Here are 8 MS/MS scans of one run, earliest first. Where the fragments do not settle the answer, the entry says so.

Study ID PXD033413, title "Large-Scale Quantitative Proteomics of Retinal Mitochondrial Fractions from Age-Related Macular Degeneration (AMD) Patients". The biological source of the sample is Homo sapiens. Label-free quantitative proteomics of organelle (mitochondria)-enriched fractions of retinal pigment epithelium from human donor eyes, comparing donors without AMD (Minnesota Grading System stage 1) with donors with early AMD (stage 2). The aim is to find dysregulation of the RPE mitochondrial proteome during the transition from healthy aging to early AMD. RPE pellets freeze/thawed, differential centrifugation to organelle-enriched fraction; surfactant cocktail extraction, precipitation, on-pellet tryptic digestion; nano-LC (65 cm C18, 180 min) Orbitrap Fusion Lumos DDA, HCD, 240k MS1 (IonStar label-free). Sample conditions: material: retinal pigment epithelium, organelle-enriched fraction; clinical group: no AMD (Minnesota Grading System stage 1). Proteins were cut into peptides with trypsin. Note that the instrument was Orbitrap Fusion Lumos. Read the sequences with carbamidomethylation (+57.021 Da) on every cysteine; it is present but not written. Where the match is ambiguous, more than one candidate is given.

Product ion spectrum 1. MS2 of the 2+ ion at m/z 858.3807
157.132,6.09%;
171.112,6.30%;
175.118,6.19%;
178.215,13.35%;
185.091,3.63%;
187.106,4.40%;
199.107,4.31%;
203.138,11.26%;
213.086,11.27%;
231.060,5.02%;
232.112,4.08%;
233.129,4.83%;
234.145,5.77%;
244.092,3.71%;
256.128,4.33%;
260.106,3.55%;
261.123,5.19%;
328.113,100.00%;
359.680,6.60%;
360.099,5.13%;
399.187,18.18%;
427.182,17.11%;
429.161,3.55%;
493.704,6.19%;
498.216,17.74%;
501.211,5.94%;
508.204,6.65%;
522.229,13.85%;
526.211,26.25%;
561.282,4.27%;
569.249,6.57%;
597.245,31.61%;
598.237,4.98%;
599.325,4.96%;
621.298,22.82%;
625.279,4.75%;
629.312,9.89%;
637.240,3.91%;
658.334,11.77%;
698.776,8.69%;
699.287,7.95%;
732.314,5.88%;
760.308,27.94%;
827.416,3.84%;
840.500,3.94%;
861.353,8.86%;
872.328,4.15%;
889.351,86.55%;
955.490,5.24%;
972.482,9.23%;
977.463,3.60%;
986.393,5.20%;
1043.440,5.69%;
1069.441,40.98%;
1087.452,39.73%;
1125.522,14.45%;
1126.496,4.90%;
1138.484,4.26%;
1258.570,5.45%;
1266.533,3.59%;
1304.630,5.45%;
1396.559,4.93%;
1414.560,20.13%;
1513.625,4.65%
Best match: CVEHAYEPTPDDVAI [near certain, 99%]
Elemental formula: C74H110N18O27S; Calculated mass: 1714.7509 Da; Precursor mass error: -2.3 ppm; Backbone bonds with an ion: 9 of 14; Protein's organism: Homo sapiens
Labelled peaks:
157.132,6.09% = none;
171.112,6.30% = int VA;
175.118,6.19% = none;
178.215,13.35% = none;
185.091,3.63% = int PD-CO;
187.106,4.40% = none;
199.107,4.31% = int PT;
203.138,11.26% = y2;
213.086,11.27% = int PD;
231.060,5.02% = int DD;
232.112,4.08% = a2;
233.129,4.83% = none;
234.145,5.77% = none;
244.092,3.71% = none;
256.128,4.33% = none;
260.106,3.55% = b2;
261.123,5.19% = none;
328.113,100.00% = int PDD;
359.680,6.60% = none;
360.099,5.13% = none;
399.187,18.18% = none;
427.182,17.11% = int PDDV;
429.161,3.55% = int TPDD;
493.704,6.19% = b8^2+;
498.216,17.74% = a4;
501.211,5.94% = int EHAY;
508.204,6.65% = b4-H2O;
522.229,13.85% = none;
526.211,26.25% = b4;
561.282,4.27% = none;
569.249,6.57% = a5;
597.245,31.61% = b5;
598.237,4.98% = none;
599.325,4.96% = none;
621.298,22.82% = none;
625.279,4.75% = int PTPDDV;
629.312,9.89% = y6;
637.240,3.91% = none;
658.334,11.77% = none;
698.776,8.69% = b12-H2O^2+;
699.287,7.95% = none;
732.314,5.88% = a6;
760.308,27.94% = b6;
827.416,3.84% = y8;
840.500,3.94% = none;
861.353,8.86% = a7;
872.328,4.15% = none;
889.351,86.55% = b7;
955.490,5.24% = none;
972.482,9.23% = none;
977.463,3.60% = none;
986.393,5.20% = b8;
1043.440,5.69% = none;
1069.441,40.98% = b9-H2O;
1087.452,39.73% = b9;
1125.522,14.45% = none;
1126.496,4.90% = none;
1138.484,4.26% = none;
1258.570,5.45% = none;
1266.533,3.59% = none;
1304.630,5.45% = none;
1396.559,4.93% = b12-H2O;
1414.560,20.13% = b12;
1513.625,4.65% = b13

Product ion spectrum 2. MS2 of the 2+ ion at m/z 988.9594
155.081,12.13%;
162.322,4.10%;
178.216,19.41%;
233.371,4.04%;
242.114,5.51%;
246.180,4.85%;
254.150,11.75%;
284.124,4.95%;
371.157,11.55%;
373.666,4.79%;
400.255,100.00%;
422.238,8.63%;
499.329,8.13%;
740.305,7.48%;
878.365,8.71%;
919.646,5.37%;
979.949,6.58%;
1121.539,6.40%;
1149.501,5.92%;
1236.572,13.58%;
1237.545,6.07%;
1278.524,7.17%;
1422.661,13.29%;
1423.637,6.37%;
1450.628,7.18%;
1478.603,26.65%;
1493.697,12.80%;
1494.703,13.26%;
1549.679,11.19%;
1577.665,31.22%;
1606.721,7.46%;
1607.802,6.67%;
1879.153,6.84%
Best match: SPGELAWDAAEEAEVPGVK and a sodium ion in place of a proton (+21.982 Da), position not fixed by the fragments [very likely, 90%]
Protein's organism: Homo sapiens
Labelled peaks:
155.081,12.13% = int PG;
162.322,4.10% = none;
178.216,19.41% = none;
233.371,4.04% = none;
242.114,5.51% = b3;
246.180,4.85% = y2;
254.150,11.75% = int VPG;
284.124,4.95% = int PGE;
371.157,11.55% = b4;
373.666,4.79% = none;
400.255,100.00% = y4;
422.238,8.63% = none;
499.329,8.13% = y5;
740.305,7.48% = none;
878.365,8.71% = b8;
919.646,5.37% = none;
979.949,6.58% = none;
1121.539,6.40% = none;
1149.501,5.92% = none;
1236.572,13.58% = y12;
1237.545,6.07% = none;
1278.524,7.17% = b12;
1422.661,13.29% = y13;
1423.637,6.37% = none;
1450.628,7.18% = none;
1478.603,26.65% = b14;
1493.697,12.80% = y14;
1494.703,13.26% = y14 isotope;
1549.679,11.19% = a15;
1577.665,31.22% = b15;
1606.721,7.46% = none;
1607.802,6.67% = none;
1879.153,6.84% = none

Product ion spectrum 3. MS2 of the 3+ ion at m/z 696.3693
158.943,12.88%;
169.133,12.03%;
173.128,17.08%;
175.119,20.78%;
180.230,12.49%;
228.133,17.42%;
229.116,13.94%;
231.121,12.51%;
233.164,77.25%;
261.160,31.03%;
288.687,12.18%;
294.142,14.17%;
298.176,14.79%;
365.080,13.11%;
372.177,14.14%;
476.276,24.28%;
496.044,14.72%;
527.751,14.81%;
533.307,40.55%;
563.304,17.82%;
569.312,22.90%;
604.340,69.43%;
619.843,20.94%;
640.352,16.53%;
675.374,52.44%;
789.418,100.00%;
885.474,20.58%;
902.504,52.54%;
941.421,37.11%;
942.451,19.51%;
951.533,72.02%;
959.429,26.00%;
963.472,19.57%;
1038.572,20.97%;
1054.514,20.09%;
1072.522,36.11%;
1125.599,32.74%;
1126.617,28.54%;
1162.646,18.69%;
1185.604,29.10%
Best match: SPLVSGDESSLLLNAASTVAR [very likely, 90%]
Elemental formula: C88H151N25O33; Calculated mass: 2086.0906 Da; Precursor mass error: -2.2 ppm; Backbone bonds with an ion: 9 of 20; Protein's organism: Homo sapiens
Labelled peaks:
158.943,12.88% = none;
169.133,12.03% = none;
173.128,17.08% = none;
175.119,20.78% = y1;
180.230,12.49% = none;
228.133,17.42% = int LN;
229.116,13.94% = none;
231.121,12.51% = none;
233.164,77.25% = none;
261.160,31.03% = none;
288.687,12.18% = none;
294.142,14.17% = none;
298.176,14.79% = b3;
365.080,13.11% = none;
372.177,14.14% = none;
476.276,24.28% = none;
496.044,14.72% = none;
527.751,14.81% = none;
533.307,40.55% = y5;
563.304,17.82% = none;
569.312,22.90% = none;
604.340,69.43% = y6;
619.843,20.94% = none;
640.352,16.53% = none;
675.374,52.44% = y7;
789.418,100.00% = y8;
885.474,20.58% = y9-NH3;
902.504,52.54% = y9;
941.421,37.11% = b10-H2O;
942.451,19.51% = none;
951.533,72.02% = none;
959.429,26.00% = b10;
963.472,19.57% = none;
1038.572,20.97% = none;
1054.514,20.09% = b11-H2O;
1072.522,36.11% = b11;
1125.599,32.74% = none;
1126.617,28.54% = none;
1162.646,18.69% = none;
1185.604,29.10% = b12

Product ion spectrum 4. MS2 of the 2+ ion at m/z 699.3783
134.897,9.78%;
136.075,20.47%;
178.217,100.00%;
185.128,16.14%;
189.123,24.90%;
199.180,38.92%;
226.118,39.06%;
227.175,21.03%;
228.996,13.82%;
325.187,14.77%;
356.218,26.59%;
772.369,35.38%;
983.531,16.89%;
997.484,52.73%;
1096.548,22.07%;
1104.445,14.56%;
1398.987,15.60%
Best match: LLEVSDDPQVLAV [near certain, 99%]
Elemental formula: C62H104N14O22; Calculated mass: 1396.7450 Da; Precursor mass error: -2.1 ppm; Backbone bonds with an ion: 6 of 12; Protein's organism: Homo sapiens
Labelled peaks:
134.897,9.78% = none;
136.075,20.47% = none;
178.217,100.00% = none;
185.128,16.14% = int LA;
189.123,24.90% = y2;
199.180,38.92% = a2;
226.118,39.06% = int PQ;
227.175,21.03% = b2;
228.996,13.82% = none;
325.187,14.77% = int PQV;
356.218,26.59% = b3;
772.369,35.38% = b7;
983.531,16.89% = none;
997.484,52.73% = b9;
1096.548,22.07% = b10;
1104.445,14.56% = none;
1398.987,15.60% = none

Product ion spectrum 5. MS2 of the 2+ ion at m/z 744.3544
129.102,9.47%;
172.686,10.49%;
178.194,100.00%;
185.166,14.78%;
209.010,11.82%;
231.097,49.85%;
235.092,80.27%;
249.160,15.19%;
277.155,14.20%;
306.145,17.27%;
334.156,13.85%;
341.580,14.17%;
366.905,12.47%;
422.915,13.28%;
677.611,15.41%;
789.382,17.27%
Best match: IYTSPTWSAFVTD [likely, 80%]
Labelled peaks:
129.102,9.47% = none;
172.686,10.49% = none;
178.194,100.00% = none;
185.166,14.78% = none;
209.010,11.82% = none;
231.097,49.85% = none;
235.092,80.27% = y2;
249.160,15.19% = a2;
277.155,14.20% = b2;
306.145,17.27% = int SAF;
334.156,13.85% = y3;
341.580,14.17% = none;
366.905,12.47% = none;
422.915,13.28% = none;
677.611,15.41% = none;
789.382,17.27% = none

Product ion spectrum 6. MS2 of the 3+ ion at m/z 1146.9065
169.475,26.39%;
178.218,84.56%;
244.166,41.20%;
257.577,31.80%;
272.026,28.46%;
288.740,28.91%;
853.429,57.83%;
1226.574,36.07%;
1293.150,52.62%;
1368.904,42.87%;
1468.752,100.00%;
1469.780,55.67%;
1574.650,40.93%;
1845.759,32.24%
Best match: LGEEDPVLPPVPDGAGEPTVPEGAIWEGSGLQPK at M+1 [toss-up, 60%]
Labelled peaks:
169.475,26.39% = none;
178.218,84.56% = none;
244.166,41.20% = y2;
257.577,31.80% = none;
272.026,28.46% = none;
288.740,28.91% = none;
853.429,57.83% = b8;
1226.574,36.07% = none;
1293.150,52.62% = y26^2+;
1368.904,42.87% = none;
1468.752,100.00% = y14;
1469.780,55.67% = none;
1574.650,40.93% = none;
1845.759,32.24% = none

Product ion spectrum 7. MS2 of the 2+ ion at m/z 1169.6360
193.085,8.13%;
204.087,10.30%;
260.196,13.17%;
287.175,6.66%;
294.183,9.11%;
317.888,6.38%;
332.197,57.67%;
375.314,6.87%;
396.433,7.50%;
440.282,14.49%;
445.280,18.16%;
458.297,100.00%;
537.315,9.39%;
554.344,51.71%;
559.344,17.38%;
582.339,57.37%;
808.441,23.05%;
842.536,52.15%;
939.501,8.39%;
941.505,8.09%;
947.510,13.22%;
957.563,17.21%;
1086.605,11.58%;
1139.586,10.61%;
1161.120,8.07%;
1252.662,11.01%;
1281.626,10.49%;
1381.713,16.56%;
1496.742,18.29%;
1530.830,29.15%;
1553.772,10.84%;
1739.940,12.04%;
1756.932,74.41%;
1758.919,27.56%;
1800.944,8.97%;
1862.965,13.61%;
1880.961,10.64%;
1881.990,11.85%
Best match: AIFLHPEPFSIEN(+0.98)GLLTPTLK [near certain, 99%]
Elemental formula: C111H172N24O31; Calculated mass: 2337.2620 Da; Precursor mass error: -2.0 ppm; Backbone bonds with an ion: 12 of 20; Protein's organism: Homo sapiens
Labelled peaks:
193.085,8.13% = none;
204.087,10.30% = none;
260.196,13.17% = y2;
287.175,6.66% = none;
294.183,9.11% = none;
317.888,6.38% = none;
332.197,57.67% = b3;
375.314,6.87% = none;
396.433,7.50% = none;
440.282,14.49% = y4-H2O;
445.280,18.16% = b4;
458.297,100.00% = y4;
537.315,9.39% = none;
554.344,51.71% = a5;
559.344,17.38% = y5;
582.339,57.37% = b5;
808.441,23.05% = b7;
842.536,52.15% = y8;
939.501,8.39% = none;
941.505,8.09% = none;
947.510,13.22% = y17^2+;
957.563,17.21% = y9;
1086.605,11.58% = y10;
1139.586,10.61% = b10;
1161.120,8.07% = p-NH3^2+;
1252.662,11.01% = b11;
1281.626,10.49% = none;
1381.713,16.56% = b12;
1496.742,18.29% = b13;
1530.830,29.15% = y14;
1553.772,10.84% = b14;
1739.940,12.04% = none;
1756.932,74.41% = y16;
1758.919,27.56% = none;
1800.944,8.97% = none;
1862.965,13.61% = b17-H2O;
1880.961,10.64% = b17;
1881.990,11.85% = none

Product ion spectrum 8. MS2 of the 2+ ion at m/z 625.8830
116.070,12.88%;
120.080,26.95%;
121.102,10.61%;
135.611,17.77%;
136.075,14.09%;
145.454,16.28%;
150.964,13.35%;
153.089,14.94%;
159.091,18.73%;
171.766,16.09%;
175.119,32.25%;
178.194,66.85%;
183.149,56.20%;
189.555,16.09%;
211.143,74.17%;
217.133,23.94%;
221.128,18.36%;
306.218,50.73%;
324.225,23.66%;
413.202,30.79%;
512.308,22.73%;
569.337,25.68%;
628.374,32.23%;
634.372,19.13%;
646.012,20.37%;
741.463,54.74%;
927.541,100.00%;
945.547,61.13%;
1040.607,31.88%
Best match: IPLWLT(-18.01)GSLLR [toss-up, 50%]; IPLWLTGS(-18.01)LLR [long shot, 35%]
Localization is not certain.
Protein's organism: Homo sapiens
Labelled peaks, assuming the first:
116.070,12.88% = none;
120.080,26.95% = none;
121.102,10.61% = none;
135.611,17.77% = none;
136.075,14.09% = none;
145.454,16.28% = none;
150.964,13.35% = none;
153.089,14.94% = none;
159.091,18.73% = imm W;
171.766,16.09% = none;
175.119,32.25% = y1;
178.194,66.85% = none;
183.149,56.20% = a2;
189.555,16.09% = none;
211.143,74.17% = b2;
217.133,23.94% = none;
221.128,18.36% = none;
306.218,50.73% = b3-H2O;
324.225,23.66% = b3;
413.202,30.79% = none;
512.308,22.73% = y9-NH3^2+;
569.337,25.68% = y10^2+;
628.374,32.23% = y6;
634.372,19.13% = none;
646.012,20.37% = none;
741.463,54.74% = y7;
927.541,100.00% = y8;
945.547,61.13% = b9-H2O;
1040.607,31.88% = y9